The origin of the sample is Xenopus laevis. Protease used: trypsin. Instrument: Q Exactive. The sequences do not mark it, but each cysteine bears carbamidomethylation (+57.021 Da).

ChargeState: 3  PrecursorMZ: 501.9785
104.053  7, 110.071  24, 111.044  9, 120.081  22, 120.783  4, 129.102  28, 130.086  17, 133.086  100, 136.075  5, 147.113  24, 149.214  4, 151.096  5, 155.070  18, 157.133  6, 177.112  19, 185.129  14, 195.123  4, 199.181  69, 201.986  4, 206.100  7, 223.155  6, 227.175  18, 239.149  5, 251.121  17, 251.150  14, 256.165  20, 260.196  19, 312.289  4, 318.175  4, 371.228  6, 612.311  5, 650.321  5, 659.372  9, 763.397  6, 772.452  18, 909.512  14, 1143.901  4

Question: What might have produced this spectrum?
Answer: ILAAILHLGNVEIK
Match probability: 99%

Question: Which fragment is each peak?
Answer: 147.113: y1, 260.196: y2, 195.123: y3++, 659.372: y6, 772.452: y7, 909.512: y8, 227.175: b2, 129.102: y1-H2O, 130.086: y1-NH3, 371.228: y3-H2O, 199.181: a2, 256.165: int LAA, 110.071: Imm-H

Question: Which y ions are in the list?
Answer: y1, y2, y3, y6, y7 and y8.

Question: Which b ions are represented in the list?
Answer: b2.